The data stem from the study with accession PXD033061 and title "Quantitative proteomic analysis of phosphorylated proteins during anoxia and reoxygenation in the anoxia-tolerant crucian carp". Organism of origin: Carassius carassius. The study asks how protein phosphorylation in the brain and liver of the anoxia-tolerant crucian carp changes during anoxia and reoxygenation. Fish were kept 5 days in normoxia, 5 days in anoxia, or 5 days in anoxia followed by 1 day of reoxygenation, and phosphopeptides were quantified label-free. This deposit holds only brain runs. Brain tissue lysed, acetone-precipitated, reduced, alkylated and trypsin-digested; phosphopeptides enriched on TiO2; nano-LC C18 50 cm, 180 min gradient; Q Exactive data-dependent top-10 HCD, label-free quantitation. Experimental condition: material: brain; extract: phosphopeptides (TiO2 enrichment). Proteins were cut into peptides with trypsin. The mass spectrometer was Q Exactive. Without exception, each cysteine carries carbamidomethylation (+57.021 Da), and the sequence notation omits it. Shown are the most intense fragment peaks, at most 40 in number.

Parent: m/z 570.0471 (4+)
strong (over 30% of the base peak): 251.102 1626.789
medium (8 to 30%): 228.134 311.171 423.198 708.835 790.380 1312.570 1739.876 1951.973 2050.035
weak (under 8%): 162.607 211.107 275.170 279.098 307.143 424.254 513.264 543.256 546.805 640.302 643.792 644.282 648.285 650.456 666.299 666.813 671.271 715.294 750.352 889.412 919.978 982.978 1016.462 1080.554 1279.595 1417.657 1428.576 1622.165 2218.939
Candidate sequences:
1) VQPNVIPIHCTNKKEEDAGK [90%]
Modifications: only the fixed ones; Precursor error: +0.4 ppm; Bond coverage: 8 of 19; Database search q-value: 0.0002; From protein: Sodium/potassium-transporting ATPase subunit beta (atp1b1b, A0A6P6JL12); Residues: 204-223
Assignments: 1626.789 y14 | 1739.876 y15 | 311.171 internal-PNV | 2050.035 y18 | 708.835 y12++ | 228.134 b2 | 211.107 b2-NH3 | 275.170 y3 | 513.264 y18++++ | 919.978 y16++ | 424.254 internal-PNVI | 1080.554 y19-H2O++ | 1279.595 y11 | 648.285 y6 | 640.302 y11++